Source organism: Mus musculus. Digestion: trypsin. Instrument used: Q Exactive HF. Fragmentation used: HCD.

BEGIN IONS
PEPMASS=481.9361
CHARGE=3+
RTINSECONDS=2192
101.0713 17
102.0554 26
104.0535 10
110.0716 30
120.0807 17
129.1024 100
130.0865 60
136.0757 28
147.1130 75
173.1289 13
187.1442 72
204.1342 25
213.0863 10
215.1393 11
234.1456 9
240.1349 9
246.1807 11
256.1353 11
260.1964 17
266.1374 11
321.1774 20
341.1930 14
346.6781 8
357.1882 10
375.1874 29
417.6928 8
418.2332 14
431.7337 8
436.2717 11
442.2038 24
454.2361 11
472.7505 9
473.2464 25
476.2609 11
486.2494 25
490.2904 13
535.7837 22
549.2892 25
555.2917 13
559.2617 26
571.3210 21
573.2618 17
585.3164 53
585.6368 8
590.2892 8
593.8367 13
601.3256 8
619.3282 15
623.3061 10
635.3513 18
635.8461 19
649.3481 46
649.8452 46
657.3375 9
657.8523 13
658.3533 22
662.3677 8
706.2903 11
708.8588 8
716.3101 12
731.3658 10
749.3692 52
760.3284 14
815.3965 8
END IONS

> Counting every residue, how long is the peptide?
Residues: 12.

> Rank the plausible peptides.
TAREDLERVVQK (99%)

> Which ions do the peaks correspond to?
immonium Q (101.0713); immonium E (102.0554); y1-H2O (129.1024); y1-NH3 (130.0865); y1 (147.1130); internal ARE (357.1882); y7(2+) (436.2717); parent-NH3(3+) (476.2609); b8(2+) (486.2494); b9(2+) (535.7837); b5 (573.2618); b10(2+) (585.3164); b11(2+) (649.3481); b11(2+) M+1 (649.8452); b7 (815.3965)

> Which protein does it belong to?
Rab proteins geranylgeranyltransferase component A 1 (Chm, Q9QXG2), residues 527 to 538.

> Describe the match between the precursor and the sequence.
The mass error is +1.6 ppm, as the calculated m/z is 481.9353.